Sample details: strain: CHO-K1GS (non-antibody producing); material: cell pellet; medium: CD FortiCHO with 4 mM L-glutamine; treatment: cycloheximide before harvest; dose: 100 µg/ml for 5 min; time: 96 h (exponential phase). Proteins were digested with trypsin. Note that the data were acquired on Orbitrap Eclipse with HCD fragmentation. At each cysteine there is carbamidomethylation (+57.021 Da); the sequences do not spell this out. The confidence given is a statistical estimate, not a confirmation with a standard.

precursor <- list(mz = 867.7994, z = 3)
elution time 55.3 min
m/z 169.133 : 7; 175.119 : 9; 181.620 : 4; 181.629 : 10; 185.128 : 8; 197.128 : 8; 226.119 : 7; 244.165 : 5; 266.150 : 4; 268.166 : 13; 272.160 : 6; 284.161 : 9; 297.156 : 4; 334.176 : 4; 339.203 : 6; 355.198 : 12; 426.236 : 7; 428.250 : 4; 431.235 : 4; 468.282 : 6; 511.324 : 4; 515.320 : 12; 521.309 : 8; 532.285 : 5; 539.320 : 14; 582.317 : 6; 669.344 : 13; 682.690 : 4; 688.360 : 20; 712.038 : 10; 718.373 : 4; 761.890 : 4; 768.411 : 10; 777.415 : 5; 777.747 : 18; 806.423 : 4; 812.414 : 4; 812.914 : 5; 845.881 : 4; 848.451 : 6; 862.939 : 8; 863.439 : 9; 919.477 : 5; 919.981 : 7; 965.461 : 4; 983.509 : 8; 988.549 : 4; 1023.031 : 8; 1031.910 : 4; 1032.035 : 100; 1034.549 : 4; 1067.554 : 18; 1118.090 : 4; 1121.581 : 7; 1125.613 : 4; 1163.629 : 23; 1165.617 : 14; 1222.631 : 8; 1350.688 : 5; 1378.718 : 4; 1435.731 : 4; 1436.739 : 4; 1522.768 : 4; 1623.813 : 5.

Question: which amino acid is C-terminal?
It is arginine (R).

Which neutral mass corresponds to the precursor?
Multiplying (m/z − 1.00728) by 3 gives a neutral mass of 2600.376 Da.

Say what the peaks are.
175.119 [y1 +R], 431.235 [y3 +QQ], 532.285 [y4 +T], 669.344 [y5 +H], 768.411 [y6 +V], 1163.629 [y10], 582.317 [y10²⁺], 1378.718 [y13 +GSA], 1435.731 [y14 +G], 718.373 [y14²⁺], 1522.768 [y15 +S], 761.890 [y15²⁺], 1623.813 [y16 +T], 812.414 [y16²⁺], 862.939 [y17²⁺ +T], 919.477 [y18²⁺ +L], 983.509 [y20²⁺ +GA], 1032.035 [y21²⁺ +P], 1067.554 [y22²⁺ +A], 1165.617 [y24²⁺ +PV], 777.415 [y24³⁺], 806.423 [y25³⁺ +S], 185.128 [b2 +LA], 272.160 [b3 +S], 468.282 [b5 +PV], 539.320 [b6 +A], 1023.031 [y21-H2O²⁺], 521.309 [b6-H2O], 244.165 [a3], 511.324 [a6], 169.133 [int. PV-CO], 197.128 [int. PV], 226.119 [int. APG], 266.150 [int. SPV-H2O], 268.166 [int. PVA], 284.161 [int. SPV], 297.156 [int. PAQ], 339.203 [int. PGAL], 355.198 [int. ASPV], 812.914 [y16²⁺ isotope], 863.439 [y17²⁺ isotope], 919.981 [y18²⁺ isotope], 1436.739 [y14 isotope]

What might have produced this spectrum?
#1 LASPVAPGALTTSGGSAPAQVVHTQQR - almost certain
Likely also present: AAAATQTSSVFADPAISK/2 at m/z 868.45, with 515.320 [y5], 848.451 [y8], 1034.549 [y10], 1121.581 [y11], 1222.631 [y12], 1350.688 [y13]